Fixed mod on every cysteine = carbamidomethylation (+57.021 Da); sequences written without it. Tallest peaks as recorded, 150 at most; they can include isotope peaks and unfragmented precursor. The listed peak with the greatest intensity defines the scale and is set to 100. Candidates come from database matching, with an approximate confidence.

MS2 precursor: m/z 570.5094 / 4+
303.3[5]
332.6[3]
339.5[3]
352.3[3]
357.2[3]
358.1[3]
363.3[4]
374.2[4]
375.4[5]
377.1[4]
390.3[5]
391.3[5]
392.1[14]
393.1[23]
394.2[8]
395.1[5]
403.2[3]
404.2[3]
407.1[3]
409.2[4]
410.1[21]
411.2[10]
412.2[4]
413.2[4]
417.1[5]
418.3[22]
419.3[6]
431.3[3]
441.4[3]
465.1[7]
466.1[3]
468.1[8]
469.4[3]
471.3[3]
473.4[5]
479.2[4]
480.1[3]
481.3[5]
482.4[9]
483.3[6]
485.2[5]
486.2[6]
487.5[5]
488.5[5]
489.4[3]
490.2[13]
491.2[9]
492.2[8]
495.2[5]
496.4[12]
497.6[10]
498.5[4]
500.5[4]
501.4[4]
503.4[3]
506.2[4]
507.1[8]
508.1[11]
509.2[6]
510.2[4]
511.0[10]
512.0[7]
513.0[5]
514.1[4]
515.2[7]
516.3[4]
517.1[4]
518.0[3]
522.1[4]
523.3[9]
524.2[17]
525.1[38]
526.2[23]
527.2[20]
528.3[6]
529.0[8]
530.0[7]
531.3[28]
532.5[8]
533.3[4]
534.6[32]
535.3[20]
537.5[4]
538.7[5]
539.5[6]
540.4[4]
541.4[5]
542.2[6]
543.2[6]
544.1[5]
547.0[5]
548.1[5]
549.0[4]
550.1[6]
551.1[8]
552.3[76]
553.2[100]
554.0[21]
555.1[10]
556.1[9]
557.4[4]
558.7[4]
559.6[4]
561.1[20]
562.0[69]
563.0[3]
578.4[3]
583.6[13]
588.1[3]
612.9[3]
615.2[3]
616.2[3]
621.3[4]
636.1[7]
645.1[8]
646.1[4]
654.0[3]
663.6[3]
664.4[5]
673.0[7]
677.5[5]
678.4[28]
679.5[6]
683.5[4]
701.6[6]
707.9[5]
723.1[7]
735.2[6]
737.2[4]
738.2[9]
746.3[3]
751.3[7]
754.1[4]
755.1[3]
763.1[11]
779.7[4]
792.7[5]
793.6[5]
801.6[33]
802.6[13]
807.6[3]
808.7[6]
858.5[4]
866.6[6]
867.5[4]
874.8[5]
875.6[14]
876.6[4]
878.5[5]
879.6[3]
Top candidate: DM[Oxidation]HQGSELSRMGVSEASTGQR
Assignment confidence: more likely than not, 70%
Lower-ranked matches: DMHQGSELSRM[Oxidation]GVSEASTGQR, less likely, 25%
Too few site-determining ions to place the modification firmly.
Taxon: Homo sapiens
Ions assigned, assuming the first:
- y8(2+), 418.3
- b13(3+), 482.4
- y10(2+), 496.4
- y11(2+), 562.0

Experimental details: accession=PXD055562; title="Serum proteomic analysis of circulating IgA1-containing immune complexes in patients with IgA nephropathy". This one is from Homo sapiens. Sample details: material: blood serum. Protease for the digest: trypsin. Instrument | LTQ Orbitrap Velos. Expect fragment mass errors of up to 0.5 m/z.